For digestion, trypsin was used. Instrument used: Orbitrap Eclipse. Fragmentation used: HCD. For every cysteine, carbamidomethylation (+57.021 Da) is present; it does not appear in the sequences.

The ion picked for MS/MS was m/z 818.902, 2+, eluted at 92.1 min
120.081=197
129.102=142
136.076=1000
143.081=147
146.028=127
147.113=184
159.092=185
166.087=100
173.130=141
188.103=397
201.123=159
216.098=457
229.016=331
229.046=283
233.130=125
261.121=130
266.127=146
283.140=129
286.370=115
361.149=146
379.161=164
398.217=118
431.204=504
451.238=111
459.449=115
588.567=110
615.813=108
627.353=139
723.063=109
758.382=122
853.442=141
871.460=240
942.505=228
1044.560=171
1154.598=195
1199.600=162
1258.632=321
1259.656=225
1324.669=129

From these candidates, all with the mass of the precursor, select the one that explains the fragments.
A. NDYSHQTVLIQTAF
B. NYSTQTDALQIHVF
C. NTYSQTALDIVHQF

C, namely NTYSQTALDIVHQF. Count the b and y ions that match: 1 for A, 2 for B and 8 for C.

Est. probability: 99%
Matched peaks: 136.076 (immonium Y); 431.204 (y3); 216.098 (b2); 188.103 (a2); 1258.632 (y11); 871.460 (y7); 942.505 (y8); 120.081 (immonium F); 379.161 (b3); 361.149 (b3-H2O); 266.127 (int HQ); 758.382 (y6); 166.087 (y1)